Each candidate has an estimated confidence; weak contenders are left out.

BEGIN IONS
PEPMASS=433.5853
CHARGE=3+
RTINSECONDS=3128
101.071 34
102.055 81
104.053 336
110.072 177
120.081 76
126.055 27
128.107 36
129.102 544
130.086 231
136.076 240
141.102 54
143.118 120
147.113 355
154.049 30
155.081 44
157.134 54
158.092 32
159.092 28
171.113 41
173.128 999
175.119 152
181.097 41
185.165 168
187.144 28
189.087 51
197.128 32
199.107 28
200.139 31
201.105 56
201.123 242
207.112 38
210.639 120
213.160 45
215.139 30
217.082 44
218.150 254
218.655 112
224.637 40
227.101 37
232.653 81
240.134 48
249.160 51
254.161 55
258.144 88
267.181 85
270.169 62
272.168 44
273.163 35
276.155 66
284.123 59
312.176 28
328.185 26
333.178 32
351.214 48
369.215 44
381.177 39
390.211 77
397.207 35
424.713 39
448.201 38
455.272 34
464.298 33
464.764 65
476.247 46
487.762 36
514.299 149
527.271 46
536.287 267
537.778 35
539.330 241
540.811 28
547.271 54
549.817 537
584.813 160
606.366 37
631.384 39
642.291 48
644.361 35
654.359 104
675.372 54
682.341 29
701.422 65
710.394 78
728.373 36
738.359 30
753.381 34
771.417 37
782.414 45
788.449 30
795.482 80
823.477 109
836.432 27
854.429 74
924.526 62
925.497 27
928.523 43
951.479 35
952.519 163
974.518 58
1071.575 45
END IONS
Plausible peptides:
  SLAVQRPASLEK - 99%
Chemical formula: C56H99N17O18
Calculated mass: 1297.7354 Da
Precursor mass error: -1.0 ppm
Share of listed intensity explained: 40%
From protein: Phosphatidylinositol 4-kinase alpha (Pi4ka, E9Q3L2)
Species: Mus musculus
Precursor neutral mass: 1297.734 Da
Residues whose order the peaks leave open: S1-L2, Q5-R6, P7-A8, S9-L10
Ion assignments: 173.13 [a2], 129.10 [y1-18], 549.82 [y10^2], 147.11 [y1], 201.12 [b2], 130.09 [y1-17], 514.30 [y9^2], 823.48 [b8], 258.14 [y2-18], 102.06 [E immonium], 795.48 [a8], 276.16 [y2], 464.76 [y8^2], 369.22 [int PASL], 928.52 [y8], 644.36 [y6], 455.27 [int AVQR], 101.07 [Q immonium], 540.81 [y10-18^2]
Probable second peptide in the scan: MPPGEIKVDDAK (3+, m/z 433.89): 218.15 [y2], 333.18 [y3], 448.20 [y4], 547.27 [y5], 788.45 [y7], 974.52 [y9], 1071.58 [y10]

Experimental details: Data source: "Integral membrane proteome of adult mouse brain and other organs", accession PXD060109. Sample from Mus musculus. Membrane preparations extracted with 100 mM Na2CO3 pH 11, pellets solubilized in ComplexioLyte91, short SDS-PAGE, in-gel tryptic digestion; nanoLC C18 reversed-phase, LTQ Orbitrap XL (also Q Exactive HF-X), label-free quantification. Sample conditions: genotype: wild type; material: forebrain; extract: integral membrane fraction (carbonate-extracted); time: adult. Protein cleavage by trypsin.